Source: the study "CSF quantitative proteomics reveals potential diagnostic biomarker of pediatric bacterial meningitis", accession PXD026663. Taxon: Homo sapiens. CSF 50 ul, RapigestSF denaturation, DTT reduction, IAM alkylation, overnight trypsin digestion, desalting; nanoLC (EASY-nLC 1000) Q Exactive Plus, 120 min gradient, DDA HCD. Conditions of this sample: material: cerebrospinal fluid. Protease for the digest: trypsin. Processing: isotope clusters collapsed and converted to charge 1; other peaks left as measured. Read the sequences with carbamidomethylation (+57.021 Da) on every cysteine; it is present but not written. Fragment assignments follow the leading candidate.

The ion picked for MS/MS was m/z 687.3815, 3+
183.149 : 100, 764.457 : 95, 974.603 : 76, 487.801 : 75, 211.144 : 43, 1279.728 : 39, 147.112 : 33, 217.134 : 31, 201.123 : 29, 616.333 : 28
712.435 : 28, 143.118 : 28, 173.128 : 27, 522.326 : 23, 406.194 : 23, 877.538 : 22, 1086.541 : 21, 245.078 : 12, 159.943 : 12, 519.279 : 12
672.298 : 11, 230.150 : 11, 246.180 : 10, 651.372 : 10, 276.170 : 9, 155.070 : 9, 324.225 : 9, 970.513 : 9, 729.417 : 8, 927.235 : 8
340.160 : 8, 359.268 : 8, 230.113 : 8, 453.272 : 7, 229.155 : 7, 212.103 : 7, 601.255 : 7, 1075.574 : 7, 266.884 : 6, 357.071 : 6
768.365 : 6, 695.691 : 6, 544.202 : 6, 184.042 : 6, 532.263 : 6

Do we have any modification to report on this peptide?
No reportable modification.

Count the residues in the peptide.
19 amino acid residues.

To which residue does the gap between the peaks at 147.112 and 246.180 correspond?
The gap equals 99.068 and corresponds to valine (V), which has a residue mass of 99.068.

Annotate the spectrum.
147.112 → y1
173.128 → a2
183.149 → internal PI-CO
201.123 → b2
211.144 → internal PI
229.155 → y2-NH3
230.150 → internal TK
246.180 → y2
324.225 → internal PIL
359.268 → y3
406.194 → internal LEY
453.272 → internal PILE
487.801 → y8²⁺
519.279 → internal ILEY
522.326 → y4
616.333 → internal PILEY
651.372 → y5
729.417 → internal PILEYI
764.457 → y6
877.538 → y7
974.603 → y8
1086.541 → b11

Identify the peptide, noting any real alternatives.
1. LSITKQDDGGAPILEYIVK	0.99